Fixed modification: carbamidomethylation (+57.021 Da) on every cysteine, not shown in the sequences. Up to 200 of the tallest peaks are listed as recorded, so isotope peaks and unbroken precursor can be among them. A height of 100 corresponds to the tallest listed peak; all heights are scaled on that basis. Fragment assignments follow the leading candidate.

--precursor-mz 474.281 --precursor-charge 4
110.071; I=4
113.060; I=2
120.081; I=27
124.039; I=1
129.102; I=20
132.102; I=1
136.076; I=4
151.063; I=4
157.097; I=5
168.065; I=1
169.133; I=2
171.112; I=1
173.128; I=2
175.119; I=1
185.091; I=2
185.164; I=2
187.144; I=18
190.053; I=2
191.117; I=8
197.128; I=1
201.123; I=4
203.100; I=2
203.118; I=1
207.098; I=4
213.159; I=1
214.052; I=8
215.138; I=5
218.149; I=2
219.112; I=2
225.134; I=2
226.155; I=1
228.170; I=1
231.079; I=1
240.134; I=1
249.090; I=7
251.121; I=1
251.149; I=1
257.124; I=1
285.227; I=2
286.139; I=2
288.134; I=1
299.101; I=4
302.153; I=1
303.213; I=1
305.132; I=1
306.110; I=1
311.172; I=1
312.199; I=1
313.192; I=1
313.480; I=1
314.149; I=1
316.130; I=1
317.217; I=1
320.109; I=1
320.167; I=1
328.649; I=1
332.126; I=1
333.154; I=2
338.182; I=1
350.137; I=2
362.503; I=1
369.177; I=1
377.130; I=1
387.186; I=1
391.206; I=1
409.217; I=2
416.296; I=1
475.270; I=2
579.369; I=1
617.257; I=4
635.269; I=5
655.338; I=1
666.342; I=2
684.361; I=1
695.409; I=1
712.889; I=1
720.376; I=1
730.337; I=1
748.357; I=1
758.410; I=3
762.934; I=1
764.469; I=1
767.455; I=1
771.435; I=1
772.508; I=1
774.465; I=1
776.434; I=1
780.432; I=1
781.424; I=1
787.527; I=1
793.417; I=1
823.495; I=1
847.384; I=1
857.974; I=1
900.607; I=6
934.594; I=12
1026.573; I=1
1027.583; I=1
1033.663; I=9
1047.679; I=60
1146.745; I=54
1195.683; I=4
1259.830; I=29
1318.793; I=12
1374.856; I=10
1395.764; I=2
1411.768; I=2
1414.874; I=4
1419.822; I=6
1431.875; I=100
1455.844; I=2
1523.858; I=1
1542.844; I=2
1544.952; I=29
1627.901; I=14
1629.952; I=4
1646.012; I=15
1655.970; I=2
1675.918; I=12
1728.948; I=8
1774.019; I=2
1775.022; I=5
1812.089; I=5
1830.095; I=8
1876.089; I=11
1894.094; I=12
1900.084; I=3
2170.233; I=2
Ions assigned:
y12 1431.875
y8 1047.679
y9 1146.745
y13 1544.952
y10 1259.830
immonium F 120.081
int TL-CO 187.144
y14 1646.012
p 1894.094
y11 1374.856
b2 249.090
y7 900.607
y15-H2O 1775.022
b6 635.269
int TL 215.138
int IS 201.123
b6-H2O 617.257
b3 350.137
b2-CH4SO 185.091
int IV-CO 185.164
b3-CH4SO 286.139
int IS-CO 173.128
b7-H2O 730.337
int TL-H2O 197.128
int TLGD 387.186
y1 132.102
b2-H2O 231.079
int IV 213.159
b3-H2O 332.126
int LG 171.112
b7 748.357
y3 416.296
y6 772.508
y13-NH3++ 764.469
Shortlist: {"TM(+15.99)TLGDIVFKRISKRI": "99%"}
Modified residues: oxidation on M2; Chemical formula: C84H148N24O23S; Backbone bonds with an ion: 11 of 15; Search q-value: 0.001; Source protein: Fatty acid-binding protein, liver (FABP1, P07148); Location: 112-127; Species: Homo sapiens; Observed mass: 1893.095 Da; Stretches of unproven order: T1-M2, R11-S13, K14-R15

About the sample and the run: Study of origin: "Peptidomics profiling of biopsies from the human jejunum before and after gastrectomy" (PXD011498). Origin (species): Homo sapiens. Experimental condition: material: jejunum biopsy tissue; extract: peptides, guanidine HCl homogenate, acetonitrile precipitation, HLB solid phase extraction, reduced and alkylated. Which protease was used? None; the peptides were measured undigested. Source instrument: Q Exactive.